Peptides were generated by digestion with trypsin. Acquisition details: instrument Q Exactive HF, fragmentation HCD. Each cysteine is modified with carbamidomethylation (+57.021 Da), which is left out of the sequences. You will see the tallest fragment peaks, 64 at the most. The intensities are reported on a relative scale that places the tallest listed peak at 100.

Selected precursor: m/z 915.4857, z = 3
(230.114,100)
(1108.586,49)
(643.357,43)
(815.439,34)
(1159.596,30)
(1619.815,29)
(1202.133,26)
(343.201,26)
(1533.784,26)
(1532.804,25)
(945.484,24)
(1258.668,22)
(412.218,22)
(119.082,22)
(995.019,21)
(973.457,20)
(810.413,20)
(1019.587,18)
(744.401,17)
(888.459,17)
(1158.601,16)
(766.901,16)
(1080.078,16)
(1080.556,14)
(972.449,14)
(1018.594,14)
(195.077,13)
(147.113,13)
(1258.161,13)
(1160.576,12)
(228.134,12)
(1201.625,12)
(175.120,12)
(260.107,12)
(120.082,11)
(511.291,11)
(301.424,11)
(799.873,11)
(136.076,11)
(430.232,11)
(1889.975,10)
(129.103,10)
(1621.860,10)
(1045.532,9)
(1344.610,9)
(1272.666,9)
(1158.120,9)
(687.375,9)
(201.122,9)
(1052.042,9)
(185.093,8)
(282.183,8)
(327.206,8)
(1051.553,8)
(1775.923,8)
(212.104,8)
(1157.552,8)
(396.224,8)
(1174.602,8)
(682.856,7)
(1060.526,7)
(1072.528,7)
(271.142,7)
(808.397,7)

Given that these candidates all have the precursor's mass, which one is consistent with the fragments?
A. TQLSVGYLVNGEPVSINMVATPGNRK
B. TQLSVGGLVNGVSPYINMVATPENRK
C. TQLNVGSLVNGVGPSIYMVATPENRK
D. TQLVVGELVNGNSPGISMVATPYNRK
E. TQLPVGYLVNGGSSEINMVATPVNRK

B = TQLSVGGLVNGVSPYINMVATPENRK.

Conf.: 0.99
Assigned peaks: y1-H2O at 129.10 | immonium Y at 136.08 | y1 at 147.11 | int. SP at 185.09 | int. LS at 201.12 | b2-H2O at 212.10 | int. IN at 228.13 | b2 at 230.11 | int. VNG at 271.14 | int. LVN at 327.21 | b3 at 343.20 | b4-H2O at 412.22 | b4 at 430.23 | b5-H2O at 511.29 | y5 at 643.36 | y6 at 744.40 | y13²⁺ at 766.90 | y14²⁺ at 810.41 | y7 at 815.44 | y16²⁺ at 888.46 | y17²⁺ at 945.48 | y18²⁺ at 995.02 | y9 at 1045.53 | y19²⁺ at 1051.55 | y20²⁺ at 1080.08 | y21²⁺ at 1108.59 | y22²⁺ at 1158.12 | y10 at 1159.60 | y23²⁺ at 1201.63 | y23²⁺ iso1 at 1202.13 | y24²⁺ at 1258.16 | y24²⁺ iso1 at 1258.67 | y11 at 1272.67 | y13 at 1532.80 | y14 at 1619.82 | y16 at 1775.92 | y17 at 1889.98